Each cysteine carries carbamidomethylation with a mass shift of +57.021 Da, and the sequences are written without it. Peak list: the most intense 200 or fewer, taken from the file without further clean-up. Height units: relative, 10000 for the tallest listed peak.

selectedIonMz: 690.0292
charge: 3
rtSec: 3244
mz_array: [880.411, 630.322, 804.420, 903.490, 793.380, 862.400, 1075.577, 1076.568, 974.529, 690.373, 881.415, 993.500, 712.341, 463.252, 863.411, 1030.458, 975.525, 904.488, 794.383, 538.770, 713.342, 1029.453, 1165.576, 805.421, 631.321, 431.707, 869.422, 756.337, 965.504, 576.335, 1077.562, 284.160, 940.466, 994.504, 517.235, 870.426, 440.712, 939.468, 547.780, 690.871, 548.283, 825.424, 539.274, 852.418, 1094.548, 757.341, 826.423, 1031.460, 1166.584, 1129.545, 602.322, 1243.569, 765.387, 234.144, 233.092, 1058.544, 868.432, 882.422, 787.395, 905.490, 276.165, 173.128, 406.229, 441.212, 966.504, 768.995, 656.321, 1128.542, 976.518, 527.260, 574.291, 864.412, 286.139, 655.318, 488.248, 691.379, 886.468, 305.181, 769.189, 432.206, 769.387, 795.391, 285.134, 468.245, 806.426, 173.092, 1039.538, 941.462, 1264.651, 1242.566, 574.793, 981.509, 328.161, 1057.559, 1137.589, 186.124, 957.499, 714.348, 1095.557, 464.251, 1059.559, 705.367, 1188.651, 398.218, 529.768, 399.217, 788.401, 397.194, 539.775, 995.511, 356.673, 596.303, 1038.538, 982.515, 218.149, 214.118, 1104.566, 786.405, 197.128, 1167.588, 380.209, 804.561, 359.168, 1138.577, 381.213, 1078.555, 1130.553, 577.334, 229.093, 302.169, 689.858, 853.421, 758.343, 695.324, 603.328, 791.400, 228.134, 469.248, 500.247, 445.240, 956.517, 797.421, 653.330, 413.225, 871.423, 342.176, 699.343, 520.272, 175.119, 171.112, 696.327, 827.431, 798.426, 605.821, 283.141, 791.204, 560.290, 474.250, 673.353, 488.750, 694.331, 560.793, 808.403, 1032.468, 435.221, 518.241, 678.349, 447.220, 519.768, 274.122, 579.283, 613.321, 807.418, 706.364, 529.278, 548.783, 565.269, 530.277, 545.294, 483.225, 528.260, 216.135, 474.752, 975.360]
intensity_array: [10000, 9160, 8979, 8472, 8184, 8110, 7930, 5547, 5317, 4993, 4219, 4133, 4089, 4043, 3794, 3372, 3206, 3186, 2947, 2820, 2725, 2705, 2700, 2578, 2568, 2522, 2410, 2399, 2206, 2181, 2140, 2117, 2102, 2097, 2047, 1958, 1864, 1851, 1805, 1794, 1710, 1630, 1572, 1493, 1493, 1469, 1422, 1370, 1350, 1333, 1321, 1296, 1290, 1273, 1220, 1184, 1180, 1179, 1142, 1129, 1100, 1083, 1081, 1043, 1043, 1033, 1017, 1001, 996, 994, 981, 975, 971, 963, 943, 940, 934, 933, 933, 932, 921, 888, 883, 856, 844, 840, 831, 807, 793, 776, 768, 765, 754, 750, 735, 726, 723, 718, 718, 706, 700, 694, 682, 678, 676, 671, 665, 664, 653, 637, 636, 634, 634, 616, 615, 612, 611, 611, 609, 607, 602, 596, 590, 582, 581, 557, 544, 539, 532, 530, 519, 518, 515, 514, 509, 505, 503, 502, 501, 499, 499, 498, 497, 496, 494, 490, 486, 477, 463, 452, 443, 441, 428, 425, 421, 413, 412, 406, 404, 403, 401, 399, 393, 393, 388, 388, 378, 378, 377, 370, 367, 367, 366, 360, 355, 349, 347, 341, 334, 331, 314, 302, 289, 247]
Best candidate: RSDTGLYSITAVNNLGTASK - confident
Mods: none
Molecular formula: C87H146N26O32
Calculated monoisotopic mass: 2067.0596 Da
Backbone bonds with an ion: 14 of 19
Protein match: Titin (Ttn, A2ASS6)
Protein positions: 17977-17996
Protein's organism: Mus musculus
Residues the ladder does not order: R1-D3, T4-G5, S19-K20
Fragment annotation: 234.144 y2 +SK, 305.181 y3 +A, 406.229 y4 +T, 463.252 y5 +G, 576.335 y6 +L, 804.420 y8 +NN, 903.490 y9 +V, 974.529 y10 +A, 1075.577 y11 +T, 1188.651 y12 +I, 359.168 b3 +RSD, 517.235 b5 +TG, 630.322 b6 +L, 793.380 b7 +Y, 397.194 b7^2, 880.411 b8 +S, 440.712 b8^2, 993.500 b9 +I, 1094.548 b10 +T, 547.780 b10^2, 1165.576 b11 +A, 1264.651 b12 +V, 216.135 y2-H2O, 445.240 y5-H2O, 673.353 y7-NH3, 786.405 y8-H2O, 787.395 y8-NH3, 886.468 y9-NH3, 956.517 y10-H2O, 957.499 y10-NH3, 1057.559 y11-H2O, 1058.544 y11-NH3, 529.278 y11-H2O^2, 529.768 y11-NH3^2, 862.400 b8-H2O, 431.707 b8-H2O^2, 488.248 b9-H2O^2, 538.770 b10-H2O^2, 574.291 b11-H2O^2, 602.322 a6, 765.387 a7, 852.418 a8, 965.504 a9, 1137.589 a11, 171.112 GL internal, 173.092 TA internal, 186.124 VN-CO internal, 214.118 VN internal, 228.134 NL internal, 229.093 NN internal, 284.160 SIT-H2O internal, 302.169 SIT internal, 328.161 VNN internal, 342.176 NNL internal, 435.221 TGLY internal, 432.206 b8-H2O^2 13C, 441.212 b8^2 13C, 464.251 y5 13C, 488.750 b9-H2O^2 13C, 518.241 b5 13C, 539.274 b10-H2O^2 13C, 539.775 b10-H2O^2 13C2, 548.283 b10^2 13C, 548.783 b10^2 13C2, 574.793 b11-H2O^2 13C, 577.334 y6 13C, 603.328 a6 13C, 631.321 b6 13C, 788.401 y8-NH3 13C, 794.383 b7 13C, 795.391 b7 13C2, 805.421 y8 13C, 806.426 y8 13C2, 853.421 a8 13C, 863.411 b8-H2O 13C, 864.412 b8-H2O 13C2, 881.415 b8 13C, 882.422 b8 13C2, 904.488 y9 13C, 905.490 y9 13C2, 966.504 a9 13C, 975.525 y10 13C, 994.504 b9 13C, 995.511 b9 13C2, 1095.557 b10 13C, 1166.584 b11 13C, 1167.588 b11 13C2
Probably mixed in: HFIEQGINVCLCQSYAK, 3+, precursor 689.67. Ions: 218.149 y2, 285.134 b2, 381.213 y3, 398.218 b3, 468.245 y4, 527.260 b4, 596.303 y5, 655.318 b5, 712.341 b6, 756.337 y6, 825.424 b7, 869.422 y7, 939.468 b8, 1029.453 y8, 1038.538 b9, 1242.566 y10

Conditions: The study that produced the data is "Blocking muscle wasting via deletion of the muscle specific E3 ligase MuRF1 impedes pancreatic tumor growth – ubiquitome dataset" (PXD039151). Sample origin: Mus musculus. The sample: material: tibialis anterior muscle (pooled); extract: diGly (K-ε-GG) ubiquitin remnant peptide enrichment. The digestion used trypsin. The instrument was Orbitrap Fusion Lumos, and the fragmentation method was HCD.